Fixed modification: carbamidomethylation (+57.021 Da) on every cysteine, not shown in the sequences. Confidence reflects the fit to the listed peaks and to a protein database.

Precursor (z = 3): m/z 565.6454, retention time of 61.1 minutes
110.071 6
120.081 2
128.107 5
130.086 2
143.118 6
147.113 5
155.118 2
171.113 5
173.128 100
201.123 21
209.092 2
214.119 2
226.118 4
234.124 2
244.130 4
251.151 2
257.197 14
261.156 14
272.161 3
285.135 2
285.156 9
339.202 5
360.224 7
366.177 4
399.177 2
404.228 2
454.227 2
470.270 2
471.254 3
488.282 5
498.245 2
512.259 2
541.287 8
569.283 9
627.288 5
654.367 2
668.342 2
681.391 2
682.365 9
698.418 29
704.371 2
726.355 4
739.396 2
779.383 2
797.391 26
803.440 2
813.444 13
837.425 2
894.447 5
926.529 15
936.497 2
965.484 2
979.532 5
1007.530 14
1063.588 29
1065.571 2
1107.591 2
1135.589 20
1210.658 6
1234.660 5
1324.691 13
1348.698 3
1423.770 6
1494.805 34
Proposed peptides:
- TVAVNFHLDPIQVNK (very strong, 99%)
Modifications: none | Calculated mass: 1693.9152 Da | Error: -0.5 ppm | Share of listed intensity explained: 70% | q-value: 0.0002 | Observed mass: 1693.914 Da | Cleavage: one end was not made by the enzyme | Order not shown by the fragments: T1-V2, P10-I11
Peak labels: [(110.071, "imm. H"), (120.081, "imm. F"), (130.086, "y1-NH3"), (143.118, "int. VA-CO"), (147.113, "y1"), (171.113, "int. VA"), (173.128, "a2"), (201.123, "b2"), (214.119, "int. VN"), (244.130, "y2-NH3"), (251.151, "int. HL"), (261.156, "y2"), (272.161, "b3"), (285.135, "int. FH"), (285.156, "int. AVN"), (339.202, "int. PIQ"), (360.224, "y3"), (366.177, "int. HLD"), (399.177, "int. NFH"), (454.227, "int. DPIQ"), (470.270, "y4-H2O"), (471.254, "y4-NH3"), (488.282, "y4"), (498.245, "int. VNFH"), (512.259, "int. NFHL"), (681.391, "y6-NH3"), (698.418, "y6"), (739.396, "y13-NH3++"), (813.444, "y7"), (926.529, "y8"), (1063.588, "y9"), (1210.658, "y10"), (1324.691, "y11"), (1423.770, "y12"), (1494.805, "y13")]

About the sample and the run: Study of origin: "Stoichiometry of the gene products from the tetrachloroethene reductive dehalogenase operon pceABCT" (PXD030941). Digestion of the proteins employed trypsin. The experiment used Orbitrap Exploris 480 as its mass spectrometer.